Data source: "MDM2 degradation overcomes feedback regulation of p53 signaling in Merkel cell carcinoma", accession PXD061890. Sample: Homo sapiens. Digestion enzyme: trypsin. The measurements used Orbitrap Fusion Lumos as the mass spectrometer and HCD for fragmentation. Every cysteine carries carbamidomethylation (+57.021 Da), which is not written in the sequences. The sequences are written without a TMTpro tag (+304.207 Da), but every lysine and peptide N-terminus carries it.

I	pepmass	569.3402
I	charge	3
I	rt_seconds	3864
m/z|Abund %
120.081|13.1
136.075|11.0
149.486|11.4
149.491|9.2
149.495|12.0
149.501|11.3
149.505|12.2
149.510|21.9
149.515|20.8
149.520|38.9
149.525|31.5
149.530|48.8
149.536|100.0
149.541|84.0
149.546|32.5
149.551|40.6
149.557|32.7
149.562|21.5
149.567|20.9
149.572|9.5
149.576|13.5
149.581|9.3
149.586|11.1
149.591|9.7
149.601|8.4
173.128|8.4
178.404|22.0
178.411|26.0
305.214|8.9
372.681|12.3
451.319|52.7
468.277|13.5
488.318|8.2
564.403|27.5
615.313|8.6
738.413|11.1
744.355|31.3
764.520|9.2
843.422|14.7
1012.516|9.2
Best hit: YM[Oxidation]EVVSLLK (99%)
Modifications: oxidation on M2 | Elemental formula: C66[13C]14H134N12[15N]4O21S | Theoretical neutral mass: 1704.9981 Da | Bonds covered: 7 of 8 | Protein match: Glycerol-3-phosphate dehydrogenase, mitochondrial (GPD2, P43304) | Position in protein: 246-254 | Taxon: Homo sapiens | Precursor neutral mass: 1704.999 Da | Order taken from the database: S6-L7
Annotation:
451.319 y1
564.403 y2
764.520 y4
468.277 b1
615.313 b2
744.355 b3
843.422 b4
136.075 Imm-Y
305.214 tag ion